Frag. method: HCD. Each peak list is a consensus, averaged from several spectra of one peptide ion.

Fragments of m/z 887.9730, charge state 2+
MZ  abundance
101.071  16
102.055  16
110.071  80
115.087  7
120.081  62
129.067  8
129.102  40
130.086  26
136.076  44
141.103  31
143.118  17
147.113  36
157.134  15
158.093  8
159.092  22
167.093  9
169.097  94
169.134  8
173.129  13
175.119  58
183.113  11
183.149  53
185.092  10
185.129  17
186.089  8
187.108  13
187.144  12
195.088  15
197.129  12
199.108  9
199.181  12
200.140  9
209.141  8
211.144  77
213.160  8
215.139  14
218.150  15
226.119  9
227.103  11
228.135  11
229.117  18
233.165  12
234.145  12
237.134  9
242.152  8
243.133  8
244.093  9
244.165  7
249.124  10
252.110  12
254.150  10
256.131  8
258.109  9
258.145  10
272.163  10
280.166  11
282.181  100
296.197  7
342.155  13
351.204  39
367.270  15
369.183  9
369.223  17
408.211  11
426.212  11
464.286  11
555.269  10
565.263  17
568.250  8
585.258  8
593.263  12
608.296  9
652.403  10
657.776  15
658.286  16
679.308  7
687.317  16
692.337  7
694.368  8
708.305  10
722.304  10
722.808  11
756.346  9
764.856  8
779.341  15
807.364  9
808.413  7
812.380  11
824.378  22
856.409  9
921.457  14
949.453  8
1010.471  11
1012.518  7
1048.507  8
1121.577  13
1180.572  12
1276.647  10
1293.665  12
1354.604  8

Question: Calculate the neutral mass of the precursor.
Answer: That works out to 1773.931 Da: (m/z − 1.00728) × 2.

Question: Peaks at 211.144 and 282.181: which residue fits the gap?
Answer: gap=71.037; residue=alanine (A); residue mass=71.037

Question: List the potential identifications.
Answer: LPALSLGLWHNFGHVN [very strong, 98%]

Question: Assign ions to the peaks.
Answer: 282.181 b3 | 110.071 imm(H) | 211.144 b2 | 120.081 imm(F) | 183.149 a2 | 824.378 y7 | 159.092 imm(W) | 687.317 y6 | 342.155 FGH internal | 1293.665 y11 | 1180.572 y10 | 464.286 b5-H2O | 1010.471 y8 | 426.212 y4 | 258.145 SLG internal | 272.163 ALS internal | 254.150 ALS-H2O internal | 652.403 b7 | 1276.647 y11-NH3 | 807.364 y7-NH3 | 369.183 y3 | 585.258 WHNF internal

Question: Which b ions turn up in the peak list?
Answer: b2, b3 and b7.

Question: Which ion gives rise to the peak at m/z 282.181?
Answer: The ion at m/z 282.181 is b3, corresponding to the first 3 residues (LPA), charge 1+.

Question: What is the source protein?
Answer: L-glyceraldehyde 3-phosphate reductase (gpr, Q46851), residues 25 to 40.